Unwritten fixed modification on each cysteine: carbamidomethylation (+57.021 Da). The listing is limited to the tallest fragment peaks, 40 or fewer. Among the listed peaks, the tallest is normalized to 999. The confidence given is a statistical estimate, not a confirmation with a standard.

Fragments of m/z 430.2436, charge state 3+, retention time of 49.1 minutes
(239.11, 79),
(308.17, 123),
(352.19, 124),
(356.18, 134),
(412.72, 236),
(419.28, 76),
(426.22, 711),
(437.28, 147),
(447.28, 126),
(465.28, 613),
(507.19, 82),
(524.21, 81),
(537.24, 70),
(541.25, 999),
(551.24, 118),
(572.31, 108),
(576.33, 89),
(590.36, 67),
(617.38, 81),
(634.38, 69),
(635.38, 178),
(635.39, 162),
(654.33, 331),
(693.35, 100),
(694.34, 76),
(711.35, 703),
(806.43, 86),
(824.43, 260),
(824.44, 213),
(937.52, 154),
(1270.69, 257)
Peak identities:
426.22  y3 +HNR
541.25  y4 +D
654.33  y5 +L
711.35  y6 +G
356.18  y6++
824.43  y7 +L
412.72  y7++
937.52  y8 +L
576.33  y10++ +TL
239.11  b2 +HT
352.19  b3 +L
465.28  b4 +L
635.39  b6 +LG
524.21  y4-NH3
693.35  y6-H2O
694.34  y6-NH3
806.43  y7-H2O
447.28  b4-H2O
617.38  b6-H2O
437.28  a4
Best match: HTLLLGLDHNR
Probability: 50%
Next best: HTLLLGIDHNR (confidence 50%)
Mass alone cannot separate the I and L versions.
Neutral mass: 1287.709 Da

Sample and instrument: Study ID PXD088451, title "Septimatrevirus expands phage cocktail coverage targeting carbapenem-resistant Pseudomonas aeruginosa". Enzyme used for proteolysis: trypsin. Spectra from timsTOF HT.